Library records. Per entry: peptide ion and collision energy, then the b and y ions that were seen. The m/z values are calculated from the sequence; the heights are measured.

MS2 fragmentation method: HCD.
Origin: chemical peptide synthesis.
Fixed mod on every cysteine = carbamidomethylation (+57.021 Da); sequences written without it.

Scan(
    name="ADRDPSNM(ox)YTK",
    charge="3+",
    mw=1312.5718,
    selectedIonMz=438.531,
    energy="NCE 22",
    Mz=np.array([147.1128, 187.0713, 229.6033, 248.1605, 278.1297, 279.6332, 321.6457, 336.6547, 343.1725, 378.6672, 411.2238, 428.6971, 452.1849, 458.1994, 533.7166, 555.2521, 558.2592, 564.2611, 584.2404, 621.7746, 642.2842, 672.3021, 756.3271, 759.3342, 856.3869, 903.3625]),
    y=np.array([17, 7, 38, 19, 27, 7, 68, 17, 3, 15, 36, 39, 26, 100, 3, 16, 47, 19, 3, 40, 25, 95, 11, 15, 6, 3]),
    label=["y1+", "b2+", "b4++", "y2+", "b5++", "y4++", "b6++", "y5++", "b3+", "b7++", "y3+", "y7++", "b8++", "b4+", "b9++", "b5+", "y4+", "y9++", "b10++", "y10++", "b6+", "y5+", "b7+", "y6+", "y7+", "b8+"]
)

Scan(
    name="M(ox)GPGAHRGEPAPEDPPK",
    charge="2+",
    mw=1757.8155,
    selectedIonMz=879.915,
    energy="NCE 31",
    Mz=np.array([147.1128, 244.1656, 341.2183, 539.2484, 682.3406, 709.8095, 758.3359, 850.4305, 909.3995, 1077.4894, 1418.6117]),
    y=np.array([3, 11, 100, 3, 4, 5, 3, 4, 4, 3, 33]),
    label=["y1+", "y2+", "y3+", "b11++", "y6+", "b14++", "b15++", "y8+", "b9+", "b11+", "b14+"]
)

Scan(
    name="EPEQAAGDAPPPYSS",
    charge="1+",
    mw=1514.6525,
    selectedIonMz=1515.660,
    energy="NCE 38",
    Mz=np.array([193.0819, 227.1026, 356.1452, 453.1980, 484.2038, 550.2507, 555.2409, 647.3035]),
    y=np.array([2, 11, 5, 20, 1, 100, 1, 30]),
    label=["y2+", "b2+", "y3+", "y4+", "b4+", "y5+", "b5+", "y6+"]
)

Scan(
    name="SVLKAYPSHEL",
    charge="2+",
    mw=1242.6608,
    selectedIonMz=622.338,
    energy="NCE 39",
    Mz=np.array([132.1019, 187.1077, 300.1918, 398.2034, 428.2867, 472.7455, 485.2354, 499.3239, 529.2875, 582.2882, 662.3872, 745.3515, 759.4399, 816.3887, 846.4720, 944.4836, 1057.5676]),
    y=np.array([16, 98, 11, 67, 6, 7, 23, 37, 6, 100, 21, 25, 4, 18, 14, 16, 7]),
    label=["y1+", "b2+", "b3+", "y3+", "b4+", "y8++", "y4+", "b5+", "y9++", "y5+", "b6+", "y6+", "b7+", "y7+", "b8+", "y8+", "y9+"]
)